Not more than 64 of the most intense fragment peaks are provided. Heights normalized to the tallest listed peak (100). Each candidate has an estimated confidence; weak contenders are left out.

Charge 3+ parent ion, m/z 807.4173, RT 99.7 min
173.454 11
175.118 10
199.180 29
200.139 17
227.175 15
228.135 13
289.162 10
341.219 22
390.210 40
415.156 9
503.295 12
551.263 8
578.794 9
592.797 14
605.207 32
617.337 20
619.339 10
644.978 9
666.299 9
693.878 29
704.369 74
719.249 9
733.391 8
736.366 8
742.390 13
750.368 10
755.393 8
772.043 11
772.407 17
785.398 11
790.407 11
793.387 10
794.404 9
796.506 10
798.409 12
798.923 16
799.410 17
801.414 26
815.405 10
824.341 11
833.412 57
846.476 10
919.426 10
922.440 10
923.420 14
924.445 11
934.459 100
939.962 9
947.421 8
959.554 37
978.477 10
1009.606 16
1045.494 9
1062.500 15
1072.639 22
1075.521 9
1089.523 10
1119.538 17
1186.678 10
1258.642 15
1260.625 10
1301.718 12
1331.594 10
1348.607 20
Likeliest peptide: LLNLKVDYIGGDGQTESNITNR (99%)
Modifications: none; Precursor mass error: -1.8 ppm; Cleavages seen: 14 of 21; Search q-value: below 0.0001; Protein match: Sugar-binding protein (WMQ36_28055, A0ABV1DFM2); Protein's organism: Enterocloster hominis; Measured neutral mass: 2419.230 Da; Residues the ladder does not order: L4-Y8, G13-Q14
Labelled peaks:
| m/z | ion |
|---|---|
| 175.118 | y1 +R |
| 289.162 | y2 +N |
| 390.210 | y3 +T |
| 503.295 | y4 +I |
| 617.337 | y5 +N |
| 704.369 | y6 +S |
| 833.412 | y7 +E |
| 934.459 | y8 +T |
| 1119.538 | y10 +GQ |
| 1348.607 | y13 +GGD |
| 227.175 | b2 +LL |
| 341.219 | b3 +N |
| 959.554 | b8 |
| 1072.639 | b9 +I |
| 1186.678 | b11 +GG |
| 1301.718 | b12 +D |
| 815.405 | y7-H2O |
| 1045.494 | y9-NH3 |
| 551.263 | y10-H2O(2+) |
| 1331.594 | y13-NH3 |
| 666.299 | y13-NH3(2+) |
| 199.180 | a2 |
| 801.414 | precursor-H2O(3+) |
| 200.139 | LN-CO internal |
| 228.135 | LN internal |

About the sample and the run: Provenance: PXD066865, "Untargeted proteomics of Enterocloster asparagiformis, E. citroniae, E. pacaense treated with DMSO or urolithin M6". Experimental condition: material: cell lysate; treatment: vehicle (DMSO); time: 4 h. The protease here was trypsin. Instrument for these spectra: Orbitrap Fusion.